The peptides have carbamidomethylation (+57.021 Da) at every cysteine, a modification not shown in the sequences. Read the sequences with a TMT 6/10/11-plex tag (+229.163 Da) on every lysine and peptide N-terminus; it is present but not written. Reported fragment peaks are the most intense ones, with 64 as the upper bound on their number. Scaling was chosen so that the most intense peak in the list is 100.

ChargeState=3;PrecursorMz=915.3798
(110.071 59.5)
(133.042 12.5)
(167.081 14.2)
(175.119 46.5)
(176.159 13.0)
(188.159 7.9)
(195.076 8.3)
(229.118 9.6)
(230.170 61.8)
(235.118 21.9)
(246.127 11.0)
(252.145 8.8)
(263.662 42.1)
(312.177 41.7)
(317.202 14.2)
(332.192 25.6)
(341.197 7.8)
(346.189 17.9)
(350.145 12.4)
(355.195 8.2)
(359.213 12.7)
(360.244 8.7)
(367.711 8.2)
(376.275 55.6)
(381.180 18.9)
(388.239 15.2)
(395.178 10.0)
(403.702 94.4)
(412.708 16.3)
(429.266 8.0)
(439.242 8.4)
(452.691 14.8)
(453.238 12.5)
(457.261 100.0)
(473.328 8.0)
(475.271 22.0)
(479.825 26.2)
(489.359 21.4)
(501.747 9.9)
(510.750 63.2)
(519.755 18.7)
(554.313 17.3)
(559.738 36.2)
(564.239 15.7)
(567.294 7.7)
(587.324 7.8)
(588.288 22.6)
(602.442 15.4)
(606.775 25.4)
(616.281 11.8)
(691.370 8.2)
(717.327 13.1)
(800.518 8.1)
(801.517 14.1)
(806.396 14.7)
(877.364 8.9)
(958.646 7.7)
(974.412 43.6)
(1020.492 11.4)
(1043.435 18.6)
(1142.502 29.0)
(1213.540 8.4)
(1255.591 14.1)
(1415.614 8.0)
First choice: SAS[Phospho]PHDVDLCLVS[Phospho]PCEFEHR
Estimated confidence: probable
Modifications: phosphorylation on S3 and phosphorylation on S13; Calculated mass: 2743.1376 Da; Precursor mass error: -7.3 ppm; Bonds covered: 12 of 19; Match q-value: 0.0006; Source protein: Microtubule-associated protein 1S (MAP1S, Q66K74); Location: 729-748; Order taken from the database: S3-H5, V7-D8, C10-S13, F17-E18
Fragment matches:
immonium H: 110.07
immonium C(cam): 133.04
y_1: 175.12
internal-DL: 229.12
cleaved tag: 230.17
internal-PH: 235.12
y_2: 312.18
b_1: 317.20
b_5-H3PO4(2+): 346.19
internal-PHD: 350.15
a_2: 360.24
b_2: 388.24
b_5(2+): 395.18
b_6-H3PO4(2+): 403.70
b_6(2+): 452.69
b_7-H3PO4(2+): 453.24
b_3-H3PO4: 457.26
b_8-H3PO4(2+): 510.75
b_4-H3PO4: 554.31
b_8(2+): 559.74
internal-PHDVD: 564.24
b_9-H3PO4(2+): 567.29
y_4: 588.29
b_9(2+): 616.28
b_5-H3PO4: 691.37
y_5: 717.33
b_6-H3PO4: 806.40
y_6: 877.36
y_7: 974.41
b_8-H3PO4: 1020.49
y_8-H3PO4: 1043.44
y_9-H3PO4: 1142.50
b_9-H2O: 1213.54
y_10-H3PO4: 1255.59
y_11-H3PO4: 1415.61

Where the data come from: Organism: Homo sapiens. Sample details: strain: KKU-100; material: biliary tract cancer cells; extract: IMAC phosphopeptide enrichment. Proteins were proteolysed with trypsin. Mass spectrometer: Q Exactive.